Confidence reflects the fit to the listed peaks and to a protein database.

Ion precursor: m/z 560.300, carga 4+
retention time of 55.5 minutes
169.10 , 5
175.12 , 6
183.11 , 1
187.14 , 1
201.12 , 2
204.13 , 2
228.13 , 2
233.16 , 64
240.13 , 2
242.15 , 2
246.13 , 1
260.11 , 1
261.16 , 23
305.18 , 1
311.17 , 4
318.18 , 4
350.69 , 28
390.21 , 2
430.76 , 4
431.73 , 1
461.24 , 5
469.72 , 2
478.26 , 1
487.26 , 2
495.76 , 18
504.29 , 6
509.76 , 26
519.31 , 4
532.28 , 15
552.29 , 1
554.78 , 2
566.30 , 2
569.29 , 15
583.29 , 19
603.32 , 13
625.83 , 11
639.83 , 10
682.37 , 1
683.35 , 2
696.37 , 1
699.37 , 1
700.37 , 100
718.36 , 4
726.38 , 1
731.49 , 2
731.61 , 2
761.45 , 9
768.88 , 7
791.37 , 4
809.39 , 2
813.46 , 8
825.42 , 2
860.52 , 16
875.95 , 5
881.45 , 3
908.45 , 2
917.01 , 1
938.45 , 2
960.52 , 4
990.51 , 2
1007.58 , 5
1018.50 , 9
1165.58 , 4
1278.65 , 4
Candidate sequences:
* FLGAVTLTHSGGHFIPAAASQR (0.99)
Modified residues: none
Chemical formula: C101H156N30O28
Calculated mass: 2237.1705 Da
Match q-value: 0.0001
Protein match: Esterase OVCA2 (Ovca2, Q9D7E3)
Position in protein: 192-213
Fragment assignments: {"169.10": "internal PA", "175.12": "y1", "183.11": "internal VT-H2O", "201.12": "internal VT", "228.13": "internal GAV", "233.16": "a2", "240.13": "internal PAA", "242.15": "internal LGA", "261.16": "b2", "311.17": "internal PAAA", "318.18": "b3", "350.69": "y7++", "390.21": "y3", "461.24": "y4", "532.28": "y5", "569.29": "y11-NH3++", "603.32": "y6", "639.83": "b13++", "682.37": "y7-H2O", "683.35": "y7-NH3", "700.37": "y7", "718.36": "y14++", "768.88": "y15++", "813.46": "y8", "825.42": "y16++", "875.95": "y17++", "960.52": "y9", "1278.65": "b13"}

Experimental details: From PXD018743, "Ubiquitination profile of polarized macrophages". Taxonomy: Mus musculus. The protease here was trypsin. Note that the data were acquired on Q Exactive with HCD fragmentation.